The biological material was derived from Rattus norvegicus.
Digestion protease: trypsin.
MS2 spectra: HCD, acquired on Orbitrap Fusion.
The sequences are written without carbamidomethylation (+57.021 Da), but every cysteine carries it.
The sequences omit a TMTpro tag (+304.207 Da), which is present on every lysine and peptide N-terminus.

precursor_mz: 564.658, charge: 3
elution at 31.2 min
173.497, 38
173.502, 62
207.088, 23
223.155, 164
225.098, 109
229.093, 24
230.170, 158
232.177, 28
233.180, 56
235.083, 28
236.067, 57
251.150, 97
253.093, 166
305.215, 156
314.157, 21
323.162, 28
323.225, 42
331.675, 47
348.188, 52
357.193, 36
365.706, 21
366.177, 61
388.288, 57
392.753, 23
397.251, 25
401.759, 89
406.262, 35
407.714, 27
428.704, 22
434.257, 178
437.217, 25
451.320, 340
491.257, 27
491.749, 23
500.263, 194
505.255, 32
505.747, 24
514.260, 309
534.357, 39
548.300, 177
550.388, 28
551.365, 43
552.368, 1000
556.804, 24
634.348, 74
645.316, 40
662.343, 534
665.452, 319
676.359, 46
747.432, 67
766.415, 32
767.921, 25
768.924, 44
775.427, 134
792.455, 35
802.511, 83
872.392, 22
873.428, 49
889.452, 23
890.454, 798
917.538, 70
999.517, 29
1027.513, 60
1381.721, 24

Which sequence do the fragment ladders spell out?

The 3+ precursor at m/z 564.658 corresponds to a neutral mass of 1690.952 Da.

We read the y series from the C-terminus, starting from water plus a proton (19.018):
y1 451.320: +432.302 = K(+304.21)
y2 552.368: +101.048 = T
y3 665.452: +113.084 = L/I
y4 802.511: +137.059 = H
y5 917.538: +115.027 = D
From the final y ion to the full peptide (MH+): 774.42 = an unresolved gap

The b series goes from the N-terminus, and its starting value is a proton (1.007):
b1 434.257: +433.250 = E with the terminal +304.21
b2 548.300: +114.043 = N
b3 662.343: +114.043 = N
b4 775.427: +113.084 = L/I
b5 890.454: +115.027 = D
b6 1027.513: +137.059 = H
Interval from the last b ion to the full peptide (MH+ less H2O): 646.44 = an unresolved gap

The peptide that matches is ENNIDHITK, with a calculated mass of 1690.950 Da. The masses do not tell L from I, so that choice is not read from the ladders.

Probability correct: 99%
Peak assignments: 552.368: y2, 890.454: b5, 662.343: b3, 451.320: y1, 665.452: y3, 514.260: b6++, 434.257: b1, 548.300: b2, 253.093: internal-DH, 223.155: internal-HI-CO, 305.215: cleaved tag, 775.427: b4, 225.098: internal-DH-CO, 251.150: internal-HI, 401.759: y4++, 802.511: y4, 634.348: a3, 917.538: y5, 747.432: a4, 366.177: internal-IDH, 1027.513: b6, 873.428: b5-NH3, 645.316: b3-NH3, 534.357: y2-H2O, 406.262: a1, 505.255: b6-H2O++, 999.517: a6, 229.093: internal-NN, 505.747: b6-NH3++, 392.753: y4-H2O++